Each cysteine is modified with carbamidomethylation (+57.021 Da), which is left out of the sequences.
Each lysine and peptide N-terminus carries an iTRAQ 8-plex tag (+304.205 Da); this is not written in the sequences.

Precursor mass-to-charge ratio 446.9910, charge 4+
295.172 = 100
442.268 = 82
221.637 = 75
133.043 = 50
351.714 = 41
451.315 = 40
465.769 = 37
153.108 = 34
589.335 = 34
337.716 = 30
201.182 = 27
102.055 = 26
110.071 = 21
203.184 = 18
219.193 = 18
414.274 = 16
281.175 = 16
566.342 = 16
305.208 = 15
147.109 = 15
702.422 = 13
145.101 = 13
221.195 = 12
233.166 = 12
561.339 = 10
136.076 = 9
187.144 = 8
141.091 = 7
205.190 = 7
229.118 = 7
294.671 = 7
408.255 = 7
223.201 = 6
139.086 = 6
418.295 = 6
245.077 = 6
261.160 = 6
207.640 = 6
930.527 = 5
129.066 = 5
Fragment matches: 102.055 = E immonium | 110.071 = H immonium | 133.043 = C(cam) immonium | 221.637 = b1++ | 229.118 = LD internal | 233.166 = FI-CO internal | 245.077 = DE internal | 261.160 = FI internal | 295.172 = b2++ | 305.208 = cleaved tag | 351.714 = b3++ | 408.255 = b4++ | 414.274 = a1 | 442.268 = b1 | 451.315 = y1 | 465.769 = b5++ | 561.339 = a2 | 566.342 = y2 | 589.335 = b2 | 702.422 = b3 | 930.527 = b5
Proposed sequence: HFILDECDK
Probability correct: 0.99
Chemical formula: C65[13C]14H125N19[15N]2O23S; Calculated monoisotopic mass: 1783.9388 Da; Mass error: -2.2 ppm; Backbone bonds with an ion: 7 of 8; Residues the ladder does not order: E6-C7

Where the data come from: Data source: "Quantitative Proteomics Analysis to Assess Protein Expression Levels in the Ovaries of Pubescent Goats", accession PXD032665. Sample from Capra hircus. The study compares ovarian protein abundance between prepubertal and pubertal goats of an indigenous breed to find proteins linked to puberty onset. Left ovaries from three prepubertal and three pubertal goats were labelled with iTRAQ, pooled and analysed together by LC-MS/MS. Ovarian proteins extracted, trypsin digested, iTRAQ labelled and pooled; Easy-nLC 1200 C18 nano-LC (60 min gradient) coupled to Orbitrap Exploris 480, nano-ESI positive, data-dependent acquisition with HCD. Conditions of this sample: strain: Anhui white goat; material: ovary; itraq mix: prepubertal and pubertal ovaries. Protease: trypsin.